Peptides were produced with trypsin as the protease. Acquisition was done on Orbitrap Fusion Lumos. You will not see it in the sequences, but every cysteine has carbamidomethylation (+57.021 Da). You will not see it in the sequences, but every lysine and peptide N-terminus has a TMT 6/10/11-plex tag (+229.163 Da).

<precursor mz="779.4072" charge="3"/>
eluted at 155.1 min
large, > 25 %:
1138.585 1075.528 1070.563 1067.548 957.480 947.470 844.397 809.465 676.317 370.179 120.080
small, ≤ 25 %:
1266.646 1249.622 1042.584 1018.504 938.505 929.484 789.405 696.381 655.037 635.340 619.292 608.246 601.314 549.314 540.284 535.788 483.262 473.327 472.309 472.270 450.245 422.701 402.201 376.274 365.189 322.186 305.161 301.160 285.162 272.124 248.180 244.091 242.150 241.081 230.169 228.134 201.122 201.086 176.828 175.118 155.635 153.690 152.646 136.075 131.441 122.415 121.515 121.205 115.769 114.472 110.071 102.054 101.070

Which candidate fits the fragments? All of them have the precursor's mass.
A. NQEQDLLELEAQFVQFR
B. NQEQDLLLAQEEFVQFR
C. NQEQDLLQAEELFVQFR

It's C: NQEQDLLQAEELFVQFR.

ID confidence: 99%
What each peak is: b5 844.397, b6 957.480, y9 1138.585, b7 1070.563, y8 1067.548, y6 809.465, imm F 120.080, y5 696.381, y7 938.505, y1 175.118, y4 549.314, b3 601.314, y10 1266.646, whole tag 230.169, y3 450.245, b2 472.270, y2 322.186, int QD 244.091, imm Q 101.070, y10-NH3 1249.622, int LQ 242.150, int AE 201.086, int VQ 228.134, a6 929.484, y2-NH3 305.161, imm E 102.054